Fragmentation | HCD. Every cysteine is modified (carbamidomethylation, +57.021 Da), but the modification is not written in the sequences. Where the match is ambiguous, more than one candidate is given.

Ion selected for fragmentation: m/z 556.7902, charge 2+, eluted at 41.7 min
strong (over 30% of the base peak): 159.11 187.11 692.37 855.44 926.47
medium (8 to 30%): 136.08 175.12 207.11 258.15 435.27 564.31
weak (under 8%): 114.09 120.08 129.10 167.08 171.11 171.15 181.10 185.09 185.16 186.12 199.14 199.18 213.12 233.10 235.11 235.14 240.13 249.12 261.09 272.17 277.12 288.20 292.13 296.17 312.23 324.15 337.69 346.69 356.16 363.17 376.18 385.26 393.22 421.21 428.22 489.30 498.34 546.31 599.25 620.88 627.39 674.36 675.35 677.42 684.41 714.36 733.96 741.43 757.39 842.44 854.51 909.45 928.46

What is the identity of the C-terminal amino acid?
R, arginine.

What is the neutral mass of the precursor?
Using (m/z − 1.00728) × 2, the mass is 1111.566 Da.

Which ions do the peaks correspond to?
175.12 [y(1)+ +R], 288.20 [y(2)+ +L], 435.27 [y(3)+ +F], 564.31 [y(4)+ +E], 692.37 [y(5)+ +Q], 346.69 [y(5)++], 855.44 [y(6)+ +Y], 428.22 [y(6)++], 926.47 [y(7)+ +A], 187.11 [b(2)+ +SV], 258.15 [b(3)+ +A], 421.21 [b(4)+ +Y], 546.31 [y(4)-H2O+], 674.36 [y(5)-H2O+], 675.35 [y(5)-NH3+], 337.69 [y(5)-H2O++], 909.45 [y(7)-NH3+], 240.13 [b(3)-H2O+], 159.11 [a(2)+], 393.22 [a(4)+], 171.11 [internal VA], 207.11 [internal AY-CO], 235.11 [internal AY], 249.12 [internal EF-CO], 277.12 [internal EF], 292.13 [internal YQ], 363.17 [internal AYQ], 120.08 [Imm-F], 136.08 [Imm-Y]

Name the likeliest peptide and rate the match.
SVAYQEFLR (firm, 99%)

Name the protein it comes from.
Amyloid-beta A4 precursor protein-binding family A member 1 (APBA1, Q02410), residues 609 to 617 (other genes whose proteins hold it: 1).

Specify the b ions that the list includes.
b2, b3 and b4.